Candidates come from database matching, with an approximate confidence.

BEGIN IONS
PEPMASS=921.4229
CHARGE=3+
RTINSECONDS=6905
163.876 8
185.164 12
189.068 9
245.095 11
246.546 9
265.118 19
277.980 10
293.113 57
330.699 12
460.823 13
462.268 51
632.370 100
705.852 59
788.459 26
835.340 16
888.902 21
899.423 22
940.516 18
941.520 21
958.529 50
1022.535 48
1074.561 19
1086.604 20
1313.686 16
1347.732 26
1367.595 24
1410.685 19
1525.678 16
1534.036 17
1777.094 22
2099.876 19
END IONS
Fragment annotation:
- y4+, 462.268
- y6+, 632.370
- y8+, 788.459
- y10+, 1022.535
- y13+, 1410.685
- y13++, 705.852
- b2+, 293.113
- b7+, 835.340
- y10-CH4SO+, 958.529
- y16-NH3++, 899.423
- a2+, 265.118
Sequence: YEEQGDLIQM[Oxidation]EPYQSM[Oxidation]GVGISVTR
Probability: 90%
Runners-up: -
Modifications: oxidation on M10 and oxidation on M16; Formula: C117H184N30O43S2; Theoretical neutral mass: 2761.2575 Da; Mass error: -3.8 ppm; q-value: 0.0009; Neutral mass: 2761.247 Da

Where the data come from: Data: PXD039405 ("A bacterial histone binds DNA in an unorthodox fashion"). Recorded for this sample: organism: Bdellovibrio bacteriovorus; material: cells; extract: whole cell extract; method: Q Exactive, HCD, 120 min gradient. Digestion protease: trypsin. Fragmentation = HCD.